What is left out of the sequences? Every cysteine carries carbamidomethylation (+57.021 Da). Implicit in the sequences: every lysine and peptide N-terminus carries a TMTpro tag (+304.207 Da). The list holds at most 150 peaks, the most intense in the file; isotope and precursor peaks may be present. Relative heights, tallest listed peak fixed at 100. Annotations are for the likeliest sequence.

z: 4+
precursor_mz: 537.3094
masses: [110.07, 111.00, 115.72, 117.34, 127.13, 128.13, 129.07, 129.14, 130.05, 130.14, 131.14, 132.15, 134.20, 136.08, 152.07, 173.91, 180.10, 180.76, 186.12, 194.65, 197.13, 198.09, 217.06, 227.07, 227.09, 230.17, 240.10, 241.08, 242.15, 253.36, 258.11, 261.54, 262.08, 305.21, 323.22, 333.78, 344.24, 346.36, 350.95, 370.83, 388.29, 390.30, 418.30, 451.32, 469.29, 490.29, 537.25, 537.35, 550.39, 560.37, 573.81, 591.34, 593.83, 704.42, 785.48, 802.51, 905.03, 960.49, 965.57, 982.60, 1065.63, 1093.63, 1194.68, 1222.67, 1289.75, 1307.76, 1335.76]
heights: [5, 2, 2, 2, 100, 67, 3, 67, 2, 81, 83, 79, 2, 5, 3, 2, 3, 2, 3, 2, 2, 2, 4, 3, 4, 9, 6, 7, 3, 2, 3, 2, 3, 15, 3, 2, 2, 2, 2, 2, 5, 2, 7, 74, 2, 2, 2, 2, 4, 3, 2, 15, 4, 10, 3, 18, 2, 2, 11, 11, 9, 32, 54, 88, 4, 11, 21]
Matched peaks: 127.13 [reporter], 128.13 [reporter], 129.14 [reporter], 130.14 [reporter], 131.14 [reporter], 132.15 [reporter], 136.08 [immonium Y], 240.10 [int QE-H2O], 258.11 [int QE], 262.08 [int M(ox)N], 305.21 [whole tag], 344.24 [b3++], 390.30 [a1+], 418.30 [b1+], 451.32 [y1+], 550.39 [y2+], 785.48 [b4-NH3+], 802.51 [b4+], 965.57 [b5+], 1065.63 [a6+], 1093.63 [b6+], 1194.68 [a7+], 1222.67 [b7+], 1307.76 [a8+], 1335.76 [b8+]
Candidate: LLRDYQELM(ox)NVK
P(correct): 0.99
Modifications: oxidation on M9 | Formula: C83[13C]14H162N20[15N]4O27S | Error: -1.3 ppm | Share of listed intensity explained: 85% | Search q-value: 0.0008 | Neutral mass: 2145.208 Da | Order taken from the database: L2-R3, M9-N10

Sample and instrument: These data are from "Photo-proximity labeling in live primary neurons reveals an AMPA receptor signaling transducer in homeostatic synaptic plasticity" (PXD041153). The analysed material came from Rattus norvegicus. Proteolysis was carried out with trypsin. Acquired on Orbitrap Exploris 480. Fragment peaks have been charge-reduced to 1+ wherever their charge could be determined.